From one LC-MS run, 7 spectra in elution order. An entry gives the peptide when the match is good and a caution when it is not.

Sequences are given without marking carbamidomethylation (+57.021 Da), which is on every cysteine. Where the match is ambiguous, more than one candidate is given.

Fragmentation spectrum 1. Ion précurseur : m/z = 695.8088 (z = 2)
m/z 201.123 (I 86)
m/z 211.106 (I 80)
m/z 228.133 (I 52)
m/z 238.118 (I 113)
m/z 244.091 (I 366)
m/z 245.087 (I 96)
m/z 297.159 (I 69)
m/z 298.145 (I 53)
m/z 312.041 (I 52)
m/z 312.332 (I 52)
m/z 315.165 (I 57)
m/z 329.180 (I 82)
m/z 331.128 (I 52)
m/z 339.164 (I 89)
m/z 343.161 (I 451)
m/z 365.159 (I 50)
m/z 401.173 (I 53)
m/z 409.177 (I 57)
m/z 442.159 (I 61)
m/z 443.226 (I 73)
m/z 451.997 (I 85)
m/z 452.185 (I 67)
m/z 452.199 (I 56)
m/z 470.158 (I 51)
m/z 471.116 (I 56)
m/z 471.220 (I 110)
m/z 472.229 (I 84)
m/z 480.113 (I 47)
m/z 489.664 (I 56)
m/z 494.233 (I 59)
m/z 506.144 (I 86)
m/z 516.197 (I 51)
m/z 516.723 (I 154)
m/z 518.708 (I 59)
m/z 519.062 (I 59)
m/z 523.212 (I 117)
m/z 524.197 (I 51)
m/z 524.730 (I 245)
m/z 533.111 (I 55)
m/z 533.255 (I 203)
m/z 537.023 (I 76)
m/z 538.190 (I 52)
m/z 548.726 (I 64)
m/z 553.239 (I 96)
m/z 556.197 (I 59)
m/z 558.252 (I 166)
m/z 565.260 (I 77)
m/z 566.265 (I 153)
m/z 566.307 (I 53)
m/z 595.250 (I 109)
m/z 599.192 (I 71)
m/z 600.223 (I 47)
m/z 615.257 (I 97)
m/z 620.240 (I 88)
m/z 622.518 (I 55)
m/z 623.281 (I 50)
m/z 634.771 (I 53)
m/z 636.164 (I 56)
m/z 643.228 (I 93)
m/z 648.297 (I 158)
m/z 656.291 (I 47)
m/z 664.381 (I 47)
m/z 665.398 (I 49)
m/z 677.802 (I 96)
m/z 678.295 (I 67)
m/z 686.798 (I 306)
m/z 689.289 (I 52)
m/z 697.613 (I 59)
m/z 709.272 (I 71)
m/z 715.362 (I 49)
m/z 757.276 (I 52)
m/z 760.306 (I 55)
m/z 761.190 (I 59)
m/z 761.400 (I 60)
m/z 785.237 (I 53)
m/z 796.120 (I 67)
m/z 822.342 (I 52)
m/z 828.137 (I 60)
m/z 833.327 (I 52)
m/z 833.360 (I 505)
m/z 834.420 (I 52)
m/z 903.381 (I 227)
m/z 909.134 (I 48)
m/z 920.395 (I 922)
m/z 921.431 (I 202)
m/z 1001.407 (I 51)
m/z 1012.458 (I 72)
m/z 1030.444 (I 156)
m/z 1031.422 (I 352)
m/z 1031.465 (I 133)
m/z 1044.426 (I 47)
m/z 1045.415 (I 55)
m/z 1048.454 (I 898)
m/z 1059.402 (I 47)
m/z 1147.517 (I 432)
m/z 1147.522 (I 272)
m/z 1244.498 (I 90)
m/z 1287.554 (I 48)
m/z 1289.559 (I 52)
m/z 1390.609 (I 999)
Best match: NEVQSGQN(deam)GEEAK (confidence 0.90) or NEVQSGQ(deam)NGEEAK (confidence 0.05)
The peaks do not settle the modification site.
Explained intensity: 53% | Cleavages seen: 7 of 12
Fragment assignments for the leading candidate:
- y2-NH3+, 201.123
- internal VQ, 228.133
- b2+, 244.091
- a3+, 315.165
- y3-H2O+, 329.180
- b3+, 343.161
- a4+, 443.226
- y9-NH3++, 452.185
- b4+, 471.220
- y10++, 524.730
- y5+, 533.255
- b5+, 558.252
- y11-H2O++, 565.260
- precursor-H2O++, 686.798
- y8+, 833.360
- y9+, 920.395
- y10-H2O+, 1030.444
- y10-NH3+, 1031.422
- b10+, 1044.426
- y10+, 1048.454
- y11+, 1147.522
- b12+, 1244.498
- precursor+, 1390.609

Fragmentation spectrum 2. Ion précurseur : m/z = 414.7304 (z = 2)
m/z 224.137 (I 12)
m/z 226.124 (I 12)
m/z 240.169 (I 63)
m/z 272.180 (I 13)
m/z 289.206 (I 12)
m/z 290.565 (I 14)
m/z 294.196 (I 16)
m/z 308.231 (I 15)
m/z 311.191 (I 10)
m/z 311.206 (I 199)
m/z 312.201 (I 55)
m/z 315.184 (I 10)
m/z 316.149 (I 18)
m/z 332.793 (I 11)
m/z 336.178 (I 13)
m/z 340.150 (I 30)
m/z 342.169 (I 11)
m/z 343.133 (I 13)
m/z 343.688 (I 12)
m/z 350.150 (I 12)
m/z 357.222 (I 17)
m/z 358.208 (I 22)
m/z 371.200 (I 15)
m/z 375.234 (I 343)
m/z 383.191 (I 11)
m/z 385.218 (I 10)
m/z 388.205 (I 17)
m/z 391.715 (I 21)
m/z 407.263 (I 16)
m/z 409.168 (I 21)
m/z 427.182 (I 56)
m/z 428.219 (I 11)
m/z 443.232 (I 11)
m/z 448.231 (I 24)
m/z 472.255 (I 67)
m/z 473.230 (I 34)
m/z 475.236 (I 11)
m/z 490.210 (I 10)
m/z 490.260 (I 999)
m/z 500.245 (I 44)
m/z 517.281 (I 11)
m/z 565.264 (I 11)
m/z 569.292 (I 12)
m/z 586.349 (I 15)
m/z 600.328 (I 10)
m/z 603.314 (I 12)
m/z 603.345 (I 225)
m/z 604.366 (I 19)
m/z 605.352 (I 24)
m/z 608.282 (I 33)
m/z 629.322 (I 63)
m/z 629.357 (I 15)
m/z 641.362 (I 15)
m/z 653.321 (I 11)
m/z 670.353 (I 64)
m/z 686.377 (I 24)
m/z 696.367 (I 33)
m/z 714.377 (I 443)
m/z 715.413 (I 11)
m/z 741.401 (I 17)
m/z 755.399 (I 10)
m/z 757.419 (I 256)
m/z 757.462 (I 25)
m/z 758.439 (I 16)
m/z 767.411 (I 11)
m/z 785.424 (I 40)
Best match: AAT(-h2o)LDSLR (confidence 0.90)
Explained intensity: 54% | Cleavages seen: 5 of 7 | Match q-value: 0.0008
Fragment assignments:
- internal LDS, 316.149
- y3-H2O+, 357.222
- y3-NH3+, 358.208
- y3+, 375.234
- internal AT(-h2o)LD, 383.191
- y4-H2O+, 472.255
- y4-NH3+, 473.230
- y4+, 490.260
- y5+, 603.345
- y6+, 686.377
- y7+, 757.419

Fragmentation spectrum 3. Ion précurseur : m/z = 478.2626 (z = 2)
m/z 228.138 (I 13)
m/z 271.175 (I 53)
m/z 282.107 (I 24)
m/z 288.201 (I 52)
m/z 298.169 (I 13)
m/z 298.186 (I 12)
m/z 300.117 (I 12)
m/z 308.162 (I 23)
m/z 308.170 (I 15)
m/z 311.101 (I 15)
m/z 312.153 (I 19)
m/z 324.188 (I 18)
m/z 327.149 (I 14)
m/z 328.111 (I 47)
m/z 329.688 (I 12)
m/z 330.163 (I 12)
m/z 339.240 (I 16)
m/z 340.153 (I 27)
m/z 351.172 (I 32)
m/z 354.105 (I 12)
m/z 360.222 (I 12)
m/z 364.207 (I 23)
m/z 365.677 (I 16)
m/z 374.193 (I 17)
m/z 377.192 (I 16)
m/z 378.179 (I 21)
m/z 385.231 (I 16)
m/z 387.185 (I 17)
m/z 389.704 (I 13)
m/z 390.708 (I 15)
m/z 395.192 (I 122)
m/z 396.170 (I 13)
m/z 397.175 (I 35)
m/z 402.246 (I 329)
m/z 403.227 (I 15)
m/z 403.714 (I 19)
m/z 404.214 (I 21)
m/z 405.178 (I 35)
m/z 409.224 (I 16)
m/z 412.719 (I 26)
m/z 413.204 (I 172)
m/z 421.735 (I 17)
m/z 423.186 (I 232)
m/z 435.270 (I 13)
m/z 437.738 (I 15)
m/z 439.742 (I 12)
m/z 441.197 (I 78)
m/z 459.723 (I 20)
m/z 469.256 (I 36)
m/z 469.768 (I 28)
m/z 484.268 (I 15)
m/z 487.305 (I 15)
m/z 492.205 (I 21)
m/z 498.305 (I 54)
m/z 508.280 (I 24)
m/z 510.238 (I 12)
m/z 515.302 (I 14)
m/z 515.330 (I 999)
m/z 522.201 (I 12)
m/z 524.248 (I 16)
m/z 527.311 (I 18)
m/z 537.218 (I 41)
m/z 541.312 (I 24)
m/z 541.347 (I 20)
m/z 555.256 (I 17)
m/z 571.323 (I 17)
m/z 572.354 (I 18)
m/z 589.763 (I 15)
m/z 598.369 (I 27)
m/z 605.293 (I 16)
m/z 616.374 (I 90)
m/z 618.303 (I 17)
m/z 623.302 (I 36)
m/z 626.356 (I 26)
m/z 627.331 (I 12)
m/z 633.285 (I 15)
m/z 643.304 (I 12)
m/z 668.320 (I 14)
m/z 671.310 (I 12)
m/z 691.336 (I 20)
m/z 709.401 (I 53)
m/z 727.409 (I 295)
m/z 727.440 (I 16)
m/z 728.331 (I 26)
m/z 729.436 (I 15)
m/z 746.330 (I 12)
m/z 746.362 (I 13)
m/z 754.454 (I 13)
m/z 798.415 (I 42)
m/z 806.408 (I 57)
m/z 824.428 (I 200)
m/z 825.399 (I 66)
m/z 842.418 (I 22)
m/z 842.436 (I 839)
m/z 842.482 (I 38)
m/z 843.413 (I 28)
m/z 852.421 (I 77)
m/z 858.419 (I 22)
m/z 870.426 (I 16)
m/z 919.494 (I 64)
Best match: IDE(-h2o)TLNLR (confidence 0.85) or IDET(-h2o)LNLR (confidence 0.05)
The peaks do not settle the modification site.
Explained intensity: 69% | Cleavages seen: 6 of 7 | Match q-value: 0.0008
Fragment assignments for the leading candidate:
- y2-NH3+, 271.175
- y2+, 288.201
- a3+, 312.153
- internal DE(-h2o)T, 328.111
- b3+, 340.153
- y6++, 364.207
- y3+, 402.246
- y7-H2O++, 412.719
- y7-NH3++, 413.204
- b4-H2O+, 423.186
- b4+, 441.197
- precursor-H2O++, 469.256
- y4-NH3+, 498.305
- y4+, 515.330
- y5-H2O+, 598.369
- y5+, 616.374
- b6+, 668.320
- y6-H2O+, 709.401
- y6+, 727.409
- y7-H2O+, 824.428
- y7-NH3+, 825.399
- y7+, 842.436

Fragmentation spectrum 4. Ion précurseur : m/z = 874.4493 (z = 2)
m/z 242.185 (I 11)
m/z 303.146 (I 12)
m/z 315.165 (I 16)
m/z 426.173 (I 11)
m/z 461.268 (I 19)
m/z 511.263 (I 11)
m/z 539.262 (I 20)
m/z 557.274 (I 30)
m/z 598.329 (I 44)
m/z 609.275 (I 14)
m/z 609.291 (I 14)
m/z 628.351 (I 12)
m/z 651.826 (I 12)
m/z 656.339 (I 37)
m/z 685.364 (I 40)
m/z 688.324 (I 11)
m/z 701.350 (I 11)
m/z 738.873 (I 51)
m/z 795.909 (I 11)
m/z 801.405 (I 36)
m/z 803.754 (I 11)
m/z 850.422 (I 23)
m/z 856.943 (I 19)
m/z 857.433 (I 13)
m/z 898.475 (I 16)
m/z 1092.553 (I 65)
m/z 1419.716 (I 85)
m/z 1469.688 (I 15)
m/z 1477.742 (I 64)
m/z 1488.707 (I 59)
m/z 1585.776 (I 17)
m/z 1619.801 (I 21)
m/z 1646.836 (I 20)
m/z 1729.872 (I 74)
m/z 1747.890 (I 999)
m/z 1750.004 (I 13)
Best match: TGIGPMVGHNVSHSNIK (confidence 0.99)
Explained intensity: 83% | Cleavages seen: 11 of 16 | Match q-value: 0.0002 | Specificity: one end was not made by the enzyme
Fragment assignments:
- y2-H2O+, 242.185
- internal SNI, 315.165
- internal SHSN, 426.173
- y4+, 461.268
- b6-H2O+, 539.262
- b6+, 557.274
- y5+, 598.329
- a7+, 628.351
- b7+, 656.339
- y6+, 685.364
- y13-H2O++, 701.350
- y14++, 738.873
- b16++, 801.405
- b9+, 850.422
- y8+, 898.475
- y10+, 1092.553
- y13+, 1419.716
- b15+, 1488.707
- y16+, 1646.836
- precursor+, 1747.890

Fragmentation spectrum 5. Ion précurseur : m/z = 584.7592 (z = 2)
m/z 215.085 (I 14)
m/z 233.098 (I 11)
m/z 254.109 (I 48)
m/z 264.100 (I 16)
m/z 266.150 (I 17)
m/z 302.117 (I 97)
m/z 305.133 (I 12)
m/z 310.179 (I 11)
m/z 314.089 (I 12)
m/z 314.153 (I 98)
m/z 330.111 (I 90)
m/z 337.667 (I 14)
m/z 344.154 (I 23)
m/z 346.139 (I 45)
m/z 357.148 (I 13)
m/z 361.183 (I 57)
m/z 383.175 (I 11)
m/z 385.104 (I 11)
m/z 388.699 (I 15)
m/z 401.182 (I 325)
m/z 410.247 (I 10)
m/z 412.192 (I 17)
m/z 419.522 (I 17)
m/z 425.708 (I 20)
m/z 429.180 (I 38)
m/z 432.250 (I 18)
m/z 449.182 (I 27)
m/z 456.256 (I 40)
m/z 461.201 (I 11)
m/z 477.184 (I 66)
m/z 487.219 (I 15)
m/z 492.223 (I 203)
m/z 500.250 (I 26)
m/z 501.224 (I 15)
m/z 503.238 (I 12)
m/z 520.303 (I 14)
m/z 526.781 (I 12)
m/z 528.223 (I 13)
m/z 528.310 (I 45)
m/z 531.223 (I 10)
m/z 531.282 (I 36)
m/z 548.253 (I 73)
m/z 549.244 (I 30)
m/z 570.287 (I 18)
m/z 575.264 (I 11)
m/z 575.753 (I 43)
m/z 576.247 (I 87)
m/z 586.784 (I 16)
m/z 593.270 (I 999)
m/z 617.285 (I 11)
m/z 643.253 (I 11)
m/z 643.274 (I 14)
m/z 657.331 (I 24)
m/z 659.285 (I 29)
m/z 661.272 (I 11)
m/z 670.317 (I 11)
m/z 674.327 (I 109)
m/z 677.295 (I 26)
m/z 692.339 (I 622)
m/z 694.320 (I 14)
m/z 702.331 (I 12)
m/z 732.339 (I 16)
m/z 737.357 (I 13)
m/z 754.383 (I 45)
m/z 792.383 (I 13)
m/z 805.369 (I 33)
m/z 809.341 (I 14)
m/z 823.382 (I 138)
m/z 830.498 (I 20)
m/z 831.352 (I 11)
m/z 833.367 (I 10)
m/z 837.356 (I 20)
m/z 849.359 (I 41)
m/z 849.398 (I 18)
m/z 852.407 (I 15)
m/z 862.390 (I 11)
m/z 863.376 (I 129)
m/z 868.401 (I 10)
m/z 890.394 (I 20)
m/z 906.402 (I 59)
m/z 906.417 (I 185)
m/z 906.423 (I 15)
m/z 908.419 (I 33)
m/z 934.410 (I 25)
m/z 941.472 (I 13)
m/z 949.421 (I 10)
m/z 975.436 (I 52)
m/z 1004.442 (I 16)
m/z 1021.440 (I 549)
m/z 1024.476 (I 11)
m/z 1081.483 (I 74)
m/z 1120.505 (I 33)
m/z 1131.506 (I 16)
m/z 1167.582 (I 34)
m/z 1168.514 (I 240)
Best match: FDT(-h2o)MVTMADR (confidence 0.90)
Explained intensity: 67% | Cleavages seen: 7 of 9 | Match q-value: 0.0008
Fragment assignments:
- internal T(-h2o)M, 215.085
- internal T(-h2o)MV, 314.153
- internal DT(-h2o)M, 330.111
- y6-H2O++, 337.667
- y3-NH3+, 344.154
- b3+, 346.139
- y3+, 361.183
- y7++, 412.192
- internal DT(-h2o)MV, 429.180
- a4+, 449.182
- b4+, 477.184
- y4+, 492.223
- a5+, 548.253
- y5-H2O+, 575.264
- precursor-H2O++, 575.753
- b5+, 576.247
- y5+, 593.270
- b6-H2O+, 659.285
- y6-H2O+, 674.327
- b6+, 677.295
- y6+, 692.339
- y7-H2O+, 805.369
- y7+, 823.382
- y8+, 906.417
- y9+, 1021.440
- precursor+, 1168.514

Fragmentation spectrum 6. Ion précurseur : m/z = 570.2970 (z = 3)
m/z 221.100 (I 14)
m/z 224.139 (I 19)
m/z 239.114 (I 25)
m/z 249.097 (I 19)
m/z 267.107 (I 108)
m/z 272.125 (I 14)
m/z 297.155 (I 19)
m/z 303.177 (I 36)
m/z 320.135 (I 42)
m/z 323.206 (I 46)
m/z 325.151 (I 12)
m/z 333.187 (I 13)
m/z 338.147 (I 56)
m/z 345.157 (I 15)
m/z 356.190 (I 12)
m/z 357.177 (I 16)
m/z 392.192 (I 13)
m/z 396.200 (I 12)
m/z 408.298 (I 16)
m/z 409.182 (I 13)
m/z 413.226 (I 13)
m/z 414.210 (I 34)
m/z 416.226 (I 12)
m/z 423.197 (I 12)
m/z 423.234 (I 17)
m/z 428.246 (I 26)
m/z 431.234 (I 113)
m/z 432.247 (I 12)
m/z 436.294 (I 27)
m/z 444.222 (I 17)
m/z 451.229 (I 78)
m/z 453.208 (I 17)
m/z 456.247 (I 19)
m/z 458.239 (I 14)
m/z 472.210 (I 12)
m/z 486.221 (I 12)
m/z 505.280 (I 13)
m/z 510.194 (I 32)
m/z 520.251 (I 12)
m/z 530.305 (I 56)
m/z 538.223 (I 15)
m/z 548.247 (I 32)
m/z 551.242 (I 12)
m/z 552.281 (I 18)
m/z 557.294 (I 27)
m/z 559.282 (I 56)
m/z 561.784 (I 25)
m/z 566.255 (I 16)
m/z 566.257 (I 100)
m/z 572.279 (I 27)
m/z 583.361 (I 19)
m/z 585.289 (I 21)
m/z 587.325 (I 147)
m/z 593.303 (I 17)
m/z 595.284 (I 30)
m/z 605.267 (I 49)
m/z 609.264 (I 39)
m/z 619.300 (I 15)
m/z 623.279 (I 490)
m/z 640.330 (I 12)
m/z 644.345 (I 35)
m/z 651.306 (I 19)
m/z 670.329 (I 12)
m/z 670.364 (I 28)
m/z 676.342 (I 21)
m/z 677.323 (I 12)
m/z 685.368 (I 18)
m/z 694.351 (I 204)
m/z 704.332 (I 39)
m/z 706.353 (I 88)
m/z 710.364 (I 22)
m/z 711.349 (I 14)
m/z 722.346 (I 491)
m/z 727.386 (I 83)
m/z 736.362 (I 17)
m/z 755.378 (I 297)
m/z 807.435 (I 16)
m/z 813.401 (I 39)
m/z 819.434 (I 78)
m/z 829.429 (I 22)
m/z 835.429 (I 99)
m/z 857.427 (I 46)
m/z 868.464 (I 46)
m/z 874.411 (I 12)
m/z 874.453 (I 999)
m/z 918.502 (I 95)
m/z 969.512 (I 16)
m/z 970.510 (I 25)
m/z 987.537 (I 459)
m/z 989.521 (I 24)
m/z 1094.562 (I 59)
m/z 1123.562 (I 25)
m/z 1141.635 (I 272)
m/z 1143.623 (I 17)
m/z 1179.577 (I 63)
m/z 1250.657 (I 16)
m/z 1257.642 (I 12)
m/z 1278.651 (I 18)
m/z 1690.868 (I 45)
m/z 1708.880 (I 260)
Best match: HEALDGVLFT(-h2o)GGVQAGR (confidence 0.90)
Explained intensity: 69% | Cleavages seen: 13 of 16 | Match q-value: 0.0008
Fragment assignments:
- a2+, 239.114
- b2-H2O+, 249.097
- b2+, 267.107
- internal DGV, 272.125
- internal T(-h2o)GGV, 297.155
- y3+, 303.177
- b3-H2O+, 320.135
- b3+, 338.147
- internal FT(-h2o)GG, 345.157
- internal GVQA, 356.190
- internal ALDG, 357.177
- y4-H2O+, 413.226
- y4-NH3+, 414.210
- a4+, 423.234
- y4+, 431.234
- b4+, 451.229
- y5+, 530.305
- b5-H2O+, 548.247
- b11++, 561.784
- b5+, 566.257
- y6+, 587.325
- a6+, 595.284
- b6-H2O+, 605.267
- b6+, 623.279
- y7+, 644.345
- a7+, 694.351
- b7-H2O+, 704.332
- y8-NH3+, 710.364
- b7+, 722.346
- y8+, 727.386
- a8+, 807.435
- b8+, 835.429
- y9-NH3+, 857.427
- y9+, 874.453
- y10-NH3+, 970.510
- y10+, 987.537
- y12+, 1143.623
- b12+, 1179.577
- a13+, 1250.657
- b13+, 1278.651
- precursor+, 1708.880

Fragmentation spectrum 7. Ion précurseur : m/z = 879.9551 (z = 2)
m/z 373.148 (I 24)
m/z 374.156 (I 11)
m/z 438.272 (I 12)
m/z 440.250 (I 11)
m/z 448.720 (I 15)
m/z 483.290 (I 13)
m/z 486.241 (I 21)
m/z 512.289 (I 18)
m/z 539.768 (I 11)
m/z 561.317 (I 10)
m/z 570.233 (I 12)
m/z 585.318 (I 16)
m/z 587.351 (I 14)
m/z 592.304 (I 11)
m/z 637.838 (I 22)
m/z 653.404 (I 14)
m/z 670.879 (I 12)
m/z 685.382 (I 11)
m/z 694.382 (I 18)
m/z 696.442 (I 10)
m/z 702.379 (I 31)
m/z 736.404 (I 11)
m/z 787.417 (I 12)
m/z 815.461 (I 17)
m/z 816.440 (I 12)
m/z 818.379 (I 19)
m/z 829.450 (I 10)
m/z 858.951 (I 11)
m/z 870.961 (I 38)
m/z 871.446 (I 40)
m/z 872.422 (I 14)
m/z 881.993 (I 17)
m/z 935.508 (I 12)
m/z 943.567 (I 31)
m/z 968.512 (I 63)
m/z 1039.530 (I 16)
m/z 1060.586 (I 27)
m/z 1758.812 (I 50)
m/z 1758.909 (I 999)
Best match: QGWLSQ(deam)DKLDAIVER (confidence 0.80) or Q(deam)GWLSQDKLDAIVER (confidence 0.05)
The peaks do not settle the modification site.
Fragment assignments for the leading candidate:
- y10-H2O++, 585.318
- y5+, 587.351
- y11++, 637.838
- y12-H2O++, 685.382
- y12++, 694.382
- y6+, 702.379
- y13++, 787.417
- y7+, 815.461
- precursor-H2O++, 870.961
- precursor-NH3++, 871.446
- y8+, 943.567
- b9-H2O+, 1039.530
- precursor+, 1758.909

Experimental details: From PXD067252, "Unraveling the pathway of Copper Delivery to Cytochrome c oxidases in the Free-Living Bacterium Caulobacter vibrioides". Biological source: Caulobacter vibrioides NA1000. Conditions of this sample: strain: NA1000; material: whole cells. Peptides were generated by digestion with trypsin. Spectra from timsTOF Pro.